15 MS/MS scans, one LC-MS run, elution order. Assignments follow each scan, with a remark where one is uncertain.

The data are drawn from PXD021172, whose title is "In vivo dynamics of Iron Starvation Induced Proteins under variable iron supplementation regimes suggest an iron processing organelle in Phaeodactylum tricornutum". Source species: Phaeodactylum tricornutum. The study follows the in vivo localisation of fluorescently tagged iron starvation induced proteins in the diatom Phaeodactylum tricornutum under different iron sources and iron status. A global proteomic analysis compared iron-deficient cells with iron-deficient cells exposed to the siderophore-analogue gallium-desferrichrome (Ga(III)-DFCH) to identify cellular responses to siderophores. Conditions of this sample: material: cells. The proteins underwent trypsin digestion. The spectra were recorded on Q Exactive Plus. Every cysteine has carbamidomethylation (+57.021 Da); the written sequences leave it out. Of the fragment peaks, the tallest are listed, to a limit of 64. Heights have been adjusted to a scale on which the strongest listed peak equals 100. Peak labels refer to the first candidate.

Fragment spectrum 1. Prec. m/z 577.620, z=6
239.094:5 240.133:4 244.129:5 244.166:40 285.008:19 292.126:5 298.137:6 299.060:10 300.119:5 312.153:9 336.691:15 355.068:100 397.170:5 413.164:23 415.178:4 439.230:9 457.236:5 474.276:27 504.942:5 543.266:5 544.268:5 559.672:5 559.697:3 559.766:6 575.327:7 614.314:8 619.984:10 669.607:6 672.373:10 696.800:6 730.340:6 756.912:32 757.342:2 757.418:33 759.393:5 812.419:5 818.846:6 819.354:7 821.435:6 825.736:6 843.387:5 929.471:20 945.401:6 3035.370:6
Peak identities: y2+ 244.17 | y13++ isotope 757.42 | y13++ 756.91 | y16++ 929.47 | y16+++ 619.98 | b4-H2O+ 439.23 | b3-NH3+ 312.15 | y14++ 821.44 | b5+ 544.27 | y13+++ 504.94 | b4+ 457.24 | y6+ 759.39 | y14-H2O++ 812.42 | int. PSTE 415.18
Suggested sequence: QVTQSAEDKPSTETTSEEPVKETAKEEEKPK - toss-up

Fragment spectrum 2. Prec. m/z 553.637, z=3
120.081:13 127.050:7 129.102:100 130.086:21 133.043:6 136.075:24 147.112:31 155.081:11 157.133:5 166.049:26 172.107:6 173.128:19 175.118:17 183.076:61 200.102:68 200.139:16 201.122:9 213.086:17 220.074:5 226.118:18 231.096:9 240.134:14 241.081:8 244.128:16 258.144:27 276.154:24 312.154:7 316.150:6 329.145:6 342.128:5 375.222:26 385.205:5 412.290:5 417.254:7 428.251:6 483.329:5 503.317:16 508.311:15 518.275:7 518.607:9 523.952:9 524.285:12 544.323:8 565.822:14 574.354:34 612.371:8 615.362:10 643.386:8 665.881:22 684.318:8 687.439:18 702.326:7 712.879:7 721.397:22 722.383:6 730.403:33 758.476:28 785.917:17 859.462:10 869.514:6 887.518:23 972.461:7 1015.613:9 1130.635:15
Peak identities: y1-H2O+ 129.10 | b2+ 200.10 | b2-NH3+ 183.08 | y5+ 574.35 | y13++ 730.40 | y1+ 147.11 | y7+ 758.48 | y2-H2O+ 258.14 | y3+ 375.22 | y2+ 276.15 | y8+ 887.52 | y12++ 665.88 | y13-H2O++ 721.40 | y1-NH3+ 130.09 | int. TV-CO 173.13 | y6+ 687.44 | int. ET-H2O 213.09 | y14-NH3++ 785.92 | int. DK 244.13 | int. AK 200.14 | y4+ 503.32 | y9++ 508.31 | y10+ 1130.64 | y10++ 565.82 | y11++ 615.36 | y9+ 1015.61 | int. TV 201.12 | int. ET 231.10 | b9+ 972.46 | b3+ 329.15 | y8-H2O+ 869.51 | int. TVD 316.15 | int. AKVE 428.25 | a2+ 172.11 | int. EAIA 385.21 | int. IAKV 412.29
Suggested sequence: AQETVDKEAIAKVEK - near certain

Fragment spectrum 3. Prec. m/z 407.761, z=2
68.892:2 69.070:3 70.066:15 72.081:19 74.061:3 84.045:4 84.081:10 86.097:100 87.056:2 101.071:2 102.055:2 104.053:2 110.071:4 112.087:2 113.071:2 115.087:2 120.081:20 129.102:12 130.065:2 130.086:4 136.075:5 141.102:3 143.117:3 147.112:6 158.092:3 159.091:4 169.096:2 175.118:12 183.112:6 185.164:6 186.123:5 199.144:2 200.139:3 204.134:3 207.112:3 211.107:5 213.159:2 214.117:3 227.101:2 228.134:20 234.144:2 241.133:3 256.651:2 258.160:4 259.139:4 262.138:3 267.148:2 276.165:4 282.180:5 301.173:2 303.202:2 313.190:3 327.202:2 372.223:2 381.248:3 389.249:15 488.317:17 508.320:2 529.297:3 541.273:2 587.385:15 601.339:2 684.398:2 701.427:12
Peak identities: L/I immonium 86.10 | b2+ 228.13 | V immonium 72.08 | y4+ 488.32 | y5+ 587.39 | y3+ 389.25 | y1+ 175.12 | y6+ 701.43 | int. VL-CO 185.16 | b2-NH3+ 211.11 | int. NV-CO 186.12 | y2-NH3+ 259.14 | y2+ 276.17 | a2+ 200.14 | y1-NH3+ 158.09 | T immonium 74.06 | int. NV 214.12 | b3+ 327.20 | y3-NH3+ 372.22 | y6-NH3+ 684.40 | N immonium 87.06 | int. VL 213.16 | int. VV 199.14 | R-NH3 immonium 112.09
Suggested sequence: INVVLTR - near certain

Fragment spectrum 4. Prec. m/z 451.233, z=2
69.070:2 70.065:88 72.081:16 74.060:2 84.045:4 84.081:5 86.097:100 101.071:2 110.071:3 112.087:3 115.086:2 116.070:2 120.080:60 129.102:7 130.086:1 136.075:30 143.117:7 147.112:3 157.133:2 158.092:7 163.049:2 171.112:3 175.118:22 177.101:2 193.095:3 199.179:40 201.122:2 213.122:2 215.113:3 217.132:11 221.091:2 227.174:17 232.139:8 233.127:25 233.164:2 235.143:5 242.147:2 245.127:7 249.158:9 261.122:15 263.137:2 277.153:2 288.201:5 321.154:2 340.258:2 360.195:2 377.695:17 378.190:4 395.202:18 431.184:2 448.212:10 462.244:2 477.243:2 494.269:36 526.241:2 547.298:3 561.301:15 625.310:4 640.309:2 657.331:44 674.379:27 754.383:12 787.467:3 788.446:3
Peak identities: P immonium 70.07 | F immonium 120.08 | y5+ 657.33 | y4+ 494.27 | Y immonium 136.08 | int. PY-CO 233.13 | y1+ 175.12 | y3+ 395.20 | y6++ 377.70 | V immonium 72.08 | int. PY 261.12 | y6+ 754.38 | a2+ 217.13 | b2+ 245.13 | y1-NH3+ 158.09 | int. YV-CO 235.14 | R-NH3 immonium 112.09 | int. GY-CO 193.10 | y4-NH3+ 477.24 | y2-NH3+ 321.15 | int. GY 221.09 | int. YV 263.14 | y5-NH3+ 640.31
Suggested sequence: FPYVGYR - near certain

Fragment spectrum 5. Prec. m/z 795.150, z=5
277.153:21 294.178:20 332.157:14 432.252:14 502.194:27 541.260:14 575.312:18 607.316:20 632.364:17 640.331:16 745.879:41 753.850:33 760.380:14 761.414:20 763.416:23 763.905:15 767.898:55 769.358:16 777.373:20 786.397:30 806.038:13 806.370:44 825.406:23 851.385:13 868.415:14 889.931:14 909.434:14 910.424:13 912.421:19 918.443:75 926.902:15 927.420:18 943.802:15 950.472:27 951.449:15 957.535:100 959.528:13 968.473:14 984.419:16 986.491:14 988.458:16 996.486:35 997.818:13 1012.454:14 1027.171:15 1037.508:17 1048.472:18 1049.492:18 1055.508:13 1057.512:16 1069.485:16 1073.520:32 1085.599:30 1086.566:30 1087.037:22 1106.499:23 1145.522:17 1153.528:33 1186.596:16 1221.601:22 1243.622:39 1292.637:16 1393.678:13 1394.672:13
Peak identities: y12++ 753.85 | y19++ 1153.53 | b2+ 277.15 | y5+ 607.32 | y22+++ 912.42 | y17++ 1048.47 | y19+++ 769.36 | y24+++ 988.46 | y16++ 984.42 | y15++ 926.90 | y8+ 951.45 | y13+++ 541.26
Suggested sequence: IYSCNEGNANNWDQPIKDACDHFRDSEQPYTAR - very likely

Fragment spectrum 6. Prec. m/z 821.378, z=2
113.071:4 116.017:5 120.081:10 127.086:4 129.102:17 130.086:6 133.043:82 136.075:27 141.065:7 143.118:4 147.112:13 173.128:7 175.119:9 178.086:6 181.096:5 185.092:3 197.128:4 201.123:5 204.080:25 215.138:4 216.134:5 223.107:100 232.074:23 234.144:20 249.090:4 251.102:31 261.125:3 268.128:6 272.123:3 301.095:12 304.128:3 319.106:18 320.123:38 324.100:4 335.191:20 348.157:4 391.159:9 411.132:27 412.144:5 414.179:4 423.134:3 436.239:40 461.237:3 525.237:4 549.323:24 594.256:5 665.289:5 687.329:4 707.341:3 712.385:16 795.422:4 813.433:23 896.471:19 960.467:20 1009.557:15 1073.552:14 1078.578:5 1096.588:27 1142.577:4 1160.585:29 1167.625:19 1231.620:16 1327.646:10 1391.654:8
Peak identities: a2+ 223.11 | C(cam) immonium 133.04 | y4+ 436.24 | b2+ 251.10 | y10+ 1160.59 | Y immonium 136.08 | y10-CH4SO+ 1096.59 | b3+ 411.13 | int. CA-CO 204.08 | y5+ 549.32 | y7+ 813.43 | int. CA 232.07 | y3+ 335.19 | y2+ 234.14 | y8+ 960.47 | y11-CH4SO+ 1167.63 | y8-CH4SO+ 896.47 | int. CAS 319.11 | y1-H2O+ 129.10 | y11+ 1231.62 | y6+ 712.39 | y9-CH4SO+ 1009.56 | y9+ 1073.55 | y1+ 147.11 | int. CAS-H2O 301.10 | y12-CH4SO+ 1327.65 | y12+ 1391.65 | int. SL-CO 173.13 | y1-NH3+ 130.09 | y2-H2O+ 216.13 | int. SL 201.12 | y7-H2O+ 795.42 | y12-H2O++ 687.33 | int. YC 324.10 | int. LT 215.14 | int. LT-H2O 197.13 | int. LM(ox)TY 525.24 | y10-H2O+ 1142.58 | int. M(ox)T 249.09 | int. SLM(ox) 348.16 | int. LM(ox) 261.13
Suggested sequence: SYCASLM(ox)TYLTTSK - near certain

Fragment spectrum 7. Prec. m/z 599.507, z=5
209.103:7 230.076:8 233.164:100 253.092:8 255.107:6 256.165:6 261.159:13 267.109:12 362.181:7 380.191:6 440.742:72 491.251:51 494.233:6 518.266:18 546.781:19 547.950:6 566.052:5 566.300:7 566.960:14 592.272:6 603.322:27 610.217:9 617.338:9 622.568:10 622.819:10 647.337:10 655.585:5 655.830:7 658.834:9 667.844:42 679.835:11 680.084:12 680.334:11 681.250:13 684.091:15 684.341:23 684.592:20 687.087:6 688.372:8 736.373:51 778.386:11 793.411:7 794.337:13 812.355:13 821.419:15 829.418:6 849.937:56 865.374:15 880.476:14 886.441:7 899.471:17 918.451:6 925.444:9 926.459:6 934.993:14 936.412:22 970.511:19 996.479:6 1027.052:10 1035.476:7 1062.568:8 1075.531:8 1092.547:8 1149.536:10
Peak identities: a2+ 233.16 | y6++ 440.74 | y14++ 849.94 | y11++ 736.37 | y11+++ 491.25 | y10++ 667.84 | y9++ 603.32 | y17++ 970.51 | y8++ 546.78 | y15++ 899.47 | y13++ 821.42 | y6+ 880.48 | y14+++ 566.96 | y16++ 934.99 | b2+ 261.16 | int. HE 267.11 | y18++ 1027.05 | y17+++ 647.34 | y10-H2O++ 658.83 | y8+ 1092.55 | y8-NH3+ 1075.53 | y19++ 1062.57 | int. ND 230.08 | int. DH 253.09 | int. IHE-H2O 362.18 | int. HA 209.10 | int. ALA 256.17 | int. IHE 380.19 | y13+++ 547.95
Suggested sequence: FINDQDHALAAVGGIHELPDYTWVRR - near certain
Looks chimeric with: LAPPSTWGADIAVGSAQR [z=3] - y5+ 518.27 | y6+ 617.34 | y7+ 688.37 | b10+ 996.48

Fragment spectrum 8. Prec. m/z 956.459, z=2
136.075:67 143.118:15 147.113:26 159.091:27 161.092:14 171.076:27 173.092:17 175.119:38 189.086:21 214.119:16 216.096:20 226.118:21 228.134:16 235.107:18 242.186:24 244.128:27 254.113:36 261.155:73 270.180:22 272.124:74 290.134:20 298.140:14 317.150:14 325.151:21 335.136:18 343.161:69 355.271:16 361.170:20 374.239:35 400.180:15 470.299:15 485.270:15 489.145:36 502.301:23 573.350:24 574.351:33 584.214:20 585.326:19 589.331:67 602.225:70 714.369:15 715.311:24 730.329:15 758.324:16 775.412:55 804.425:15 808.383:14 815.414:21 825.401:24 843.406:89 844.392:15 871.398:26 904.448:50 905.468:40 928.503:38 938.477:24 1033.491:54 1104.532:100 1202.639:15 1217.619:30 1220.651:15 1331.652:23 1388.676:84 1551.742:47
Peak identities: y9+ 1104.53 | y12+ 1388.68 | b3-H2O+ 272.12 | y2+ 261.16 | b4-H2O+ 343.16 | Y immonium 136.08 | y5+ 589.33 | y6+ 775.41 | y8+ 1033.49 | y7+ 904.45 | y13+ 1551.74 | y3+ 374.24 | y10+ 1217.62 | y2-NH3+ 244.13 | W immonium 159.09 | b2-H2O+ 171.08 | y1+ 147.11 | y4+ 502.30 | y11+ 1331.65 | b2+ 189.09 | b4+ 361.17 | int. SQ 216.10 | b3+ 290.13 | int. AY 235.11 | int. YGN 335.14 | int. TA 173.09 | int. NL 228.13 | y4-NH3+ 485.27 | a2+ 161.09 | b8+ 808.38
Suggested sequence: TSTAYGNLAEEWSQINK - near certain

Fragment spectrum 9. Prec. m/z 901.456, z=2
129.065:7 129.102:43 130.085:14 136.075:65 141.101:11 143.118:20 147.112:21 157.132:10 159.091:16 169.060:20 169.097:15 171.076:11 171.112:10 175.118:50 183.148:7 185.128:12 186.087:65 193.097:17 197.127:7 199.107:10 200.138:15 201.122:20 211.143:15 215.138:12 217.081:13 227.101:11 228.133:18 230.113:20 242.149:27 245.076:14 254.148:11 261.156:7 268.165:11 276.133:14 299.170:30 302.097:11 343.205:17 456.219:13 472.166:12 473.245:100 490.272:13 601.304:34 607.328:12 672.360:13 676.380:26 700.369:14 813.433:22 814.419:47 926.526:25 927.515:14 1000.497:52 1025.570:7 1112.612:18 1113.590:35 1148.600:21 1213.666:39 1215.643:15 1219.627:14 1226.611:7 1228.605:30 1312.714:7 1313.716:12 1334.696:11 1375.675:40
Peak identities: y4+ 473.25 | b2+ 186.09 | y8+ 1000.50 | y1+ 175.12 | y7+ 814.42 | y11+ 1375.68 | y9+ 1113.59 | y5+ 601.30 | y10+ 1228.61 | b3+ 299.17 | int. QL 242.15 | b2-NH3+ 169.06 | int. VQ 228.13 | W immonium 159.09 | int. VQ-CO 200.14 | y6+ 700.37 | int. QF 276.13 | y4-NH3+ 456.22
Suggested sequence: GQLQFDLWNVQPSNR - near certain

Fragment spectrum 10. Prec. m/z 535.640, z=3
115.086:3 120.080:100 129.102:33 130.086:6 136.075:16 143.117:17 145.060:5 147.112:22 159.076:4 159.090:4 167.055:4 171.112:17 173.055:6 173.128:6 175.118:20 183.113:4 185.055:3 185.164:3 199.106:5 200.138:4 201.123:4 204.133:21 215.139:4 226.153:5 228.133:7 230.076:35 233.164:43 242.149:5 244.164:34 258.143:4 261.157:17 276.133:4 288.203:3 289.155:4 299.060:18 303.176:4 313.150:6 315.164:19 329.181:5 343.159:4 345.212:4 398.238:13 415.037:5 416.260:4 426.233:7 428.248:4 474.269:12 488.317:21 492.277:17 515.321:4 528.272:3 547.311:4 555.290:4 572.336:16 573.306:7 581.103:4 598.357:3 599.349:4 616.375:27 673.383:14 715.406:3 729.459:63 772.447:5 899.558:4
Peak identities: F immonium 120.08 | a2+ 233.16 | y2+ 244.16 | y1-H2O+ 129.10 | y1+ 147.11 | int. VTGG 315.16 | b2+ 261.16 | y6+ 572.34 | y7+ 673.38 | int. GGL 228.13 | b6+ 573.31 | int. PTGGL 426.23 | y1-NH3+ 130.09 | int. PTGG 313.15 | y2-H2O+ 226.15 | y8+ 772.45 | int. TGGL 329.18 | int. VTG 258.14 | y5+ 515.32 | y3+ 345.21 | b6-H2O+ 555.29
Suggested sequence: FIPTGGLFVTGGLTPK - near certain

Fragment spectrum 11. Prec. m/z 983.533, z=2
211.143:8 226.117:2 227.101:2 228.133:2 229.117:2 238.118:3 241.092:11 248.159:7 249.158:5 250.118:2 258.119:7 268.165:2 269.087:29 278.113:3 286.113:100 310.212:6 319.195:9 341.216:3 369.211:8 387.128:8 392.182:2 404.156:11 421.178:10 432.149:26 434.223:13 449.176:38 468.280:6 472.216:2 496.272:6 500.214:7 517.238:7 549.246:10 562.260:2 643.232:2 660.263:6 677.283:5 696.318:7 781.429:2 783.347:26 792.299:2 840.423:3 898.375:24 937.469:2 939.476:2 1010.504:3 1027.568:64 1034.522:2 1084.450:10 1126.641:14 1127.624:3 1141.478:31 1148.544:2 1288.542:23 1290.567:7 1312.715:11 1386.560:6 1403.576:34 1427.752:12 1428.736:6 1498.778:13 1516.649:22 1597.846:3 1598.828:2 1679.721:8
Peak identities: y9+ 1027.57 | y10+ 1126.64 | y13+ 1498.78 | y12+ 1427.75 | y11+ 1312.72 | b4+ 369.21 | b5+ 468.28 | y14+ 1597.85 | b8+ 840.42 | a4+ 341.22 | b3-H2O+ 238.12 | a3+ 228.13
Suggested sequence: ASPIVADWVPVAQLCLAR - very likely

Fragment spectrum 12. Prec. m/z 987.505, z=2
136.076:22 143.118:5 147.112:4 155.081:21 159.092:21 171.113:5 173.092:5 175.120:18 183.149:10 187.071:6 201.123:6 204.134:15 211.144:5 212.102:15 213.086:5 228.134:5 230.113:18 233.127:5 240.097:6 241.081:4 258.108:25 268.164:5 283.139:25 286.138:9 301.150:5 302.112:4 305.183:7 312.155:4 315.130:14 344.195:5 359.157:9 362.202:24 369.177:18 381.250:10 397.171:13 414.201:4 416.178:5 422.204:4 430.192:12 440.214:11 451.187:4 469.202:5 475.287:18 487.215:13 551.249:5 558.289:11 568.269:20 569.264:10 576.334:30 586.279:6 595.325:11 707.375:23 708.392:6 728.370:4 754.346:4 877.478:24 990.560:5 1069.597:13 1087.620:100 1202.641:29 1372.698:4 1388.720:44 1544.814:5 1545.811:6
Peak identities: y11+ 1087.62 | y13+ 1388.72 | y6+ 576.33 | y12+ 1202.64 | int. QE 258.11 | b3-H2O+ 283.14 | y4+ 362.20 | y9+ 877.48 | y7+ 707.38 | W immonium 159.09 | b2-H2O+ 155.08 | b6-H2O+ 568.27 | int. TQ 230.11 | y5+ 475.29 | y2+ 204.13 | int. TQ-H2O 212.10 | int. QEG 315.13 | b5+ 487.22 | y11-H2O+ 1069.60 | b4+ 430.19 | a6+ 558.29 | int. PLGL 381.25 | int. PL-CO 183.15 | int. TQE 359.16 | int. EGV 286.14 | y3+ 305.18 | b6+ 586.28 | y15+ isotope 1545.81 | int. EG 187.07 | int. QE-H2O 240.10 | int. LG 171.11 | b5-H2O+ 469.20 | y15+ 1544.81 | int. DP 213.09 | y10+ 990.56 | b3+ 301.15 | y4-H2O+ 344.20 | b2+ 173.09 | int. PL 211.14 | int. TQEG 416.18 | int. LG-CO 143.12 | int. PLG 268.16 | b7-H2O+ 754.35 | int. QEGV 414.20 | int. WD 302.11 | y1+ 147.11
Suggested sequence: ATQEGVWDPLGLMTLGTGK - near certain

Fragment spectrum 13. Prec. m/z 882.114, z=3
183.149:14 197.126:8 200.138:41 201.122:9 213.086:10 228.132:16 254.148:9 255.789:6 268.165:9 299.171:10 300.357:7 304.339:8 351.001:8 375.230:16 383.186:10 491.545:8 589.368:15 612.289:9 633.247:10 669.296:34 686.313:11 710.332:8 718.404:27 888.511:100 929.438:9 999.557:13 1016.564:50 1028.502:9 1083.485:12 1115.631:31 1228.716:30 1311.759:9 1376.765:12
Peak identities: y8+ 888.51 | y9+ 1016.56 | a2+ 200.14 | b7-NH3+ 669.30 | y10+ 1115.63 | y11+ 1228.72 | y6+ 718.40 | y3+ 375.23 | b2+ 228.13 | y5+ 589.37 | b11+ 1083.49 | int. QGI 299.17 | int. PD 213.09 | int. LS 201.12 | y12-CH4SO+ 1311.76
Suggested sequence: NLGGCLAPDNAWM(ox)IVQGIETLSLR - very likely

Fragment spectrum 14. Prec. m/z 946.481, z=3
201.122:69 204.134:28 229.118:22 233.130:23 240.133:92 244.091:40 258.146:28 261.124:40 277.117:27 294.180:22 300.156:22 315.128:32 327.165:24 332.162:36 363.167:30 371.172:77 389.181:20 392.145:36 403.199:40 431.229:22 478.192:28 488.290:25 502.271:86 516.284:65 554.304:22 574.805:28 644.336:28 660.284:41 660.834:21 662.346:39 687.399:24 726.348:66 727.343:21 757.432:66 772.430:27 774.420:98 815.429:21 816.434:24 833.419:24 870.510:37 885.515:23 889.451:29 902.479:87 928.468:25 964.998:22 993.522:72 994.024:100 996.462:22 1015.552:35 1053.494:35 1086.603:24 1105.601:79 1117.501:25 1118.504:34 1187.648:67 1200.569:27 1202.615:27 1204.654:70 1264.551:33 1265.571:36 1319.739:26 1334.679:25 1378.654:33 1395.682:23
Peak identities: y6+ 726.35 | b8+ 757.43 | b5+ 516.28 | y6-CH4SO+ 662.35 | b9+ 870.51 | b3+ 332.16 | b10-H2O+ 1015.55 | y9-CH4SO+ 1053.49 | y9+ isotope 1118.50 | y10+ 1264.55 | y3++ 204.13 | y10-CH4SO+ 1200.57 | y9+ 1117.50 | a5+ 488.29 | b11-H2O+ 1086.60 | y4+ 554.30 | y2+ 294.18
Suggested sequence: LAM(ox)LAIAGIYAQDILFNNYGDM(ox)LFK - very likely

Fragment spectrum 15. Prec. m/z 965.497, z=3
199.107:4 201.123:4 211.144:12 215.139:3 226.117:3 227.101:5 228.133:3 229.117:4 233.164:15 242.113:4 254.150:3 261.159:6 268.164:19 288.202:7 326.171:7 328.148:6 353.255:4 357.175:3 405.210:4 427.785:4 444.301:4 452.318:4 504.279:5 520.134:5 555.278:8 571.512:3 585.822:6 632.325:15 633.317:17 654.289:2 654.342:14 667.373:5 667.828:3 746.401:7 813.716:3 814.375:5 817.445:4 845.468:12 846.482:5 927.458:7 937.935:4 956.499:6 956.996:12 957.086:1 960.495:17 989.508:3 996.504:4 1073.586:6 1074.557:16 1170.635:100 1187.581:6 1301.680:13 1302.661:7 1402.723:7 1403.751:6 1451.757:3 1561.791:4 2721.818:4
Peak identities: y10+ 1170.64 | y5+ 633.32 | y8+ 960.50 | a2+ 233.16 | int. PETVQV 654.34 | y11+ 1301.68 | y7+ 845.47 | int. LP 211.14 | int. PETVQ 555.28 | y6+ 746.40 | y12+ 1402.72 | int. PLD 326.17 | b2+ 261.16 | y9+ 1073.59 | y10++ 585.82 | int. PET 328.15 | int. PE 227.10 | y4+ 504.28 | y3+ 405.21 | int. PE-CO 199.11 | int. LD 229.12 | int. TV 201.12 | int. VQ 228.13
Suggested sequence: FLPETVQVCLFSATMPLDVLEVTER - very likely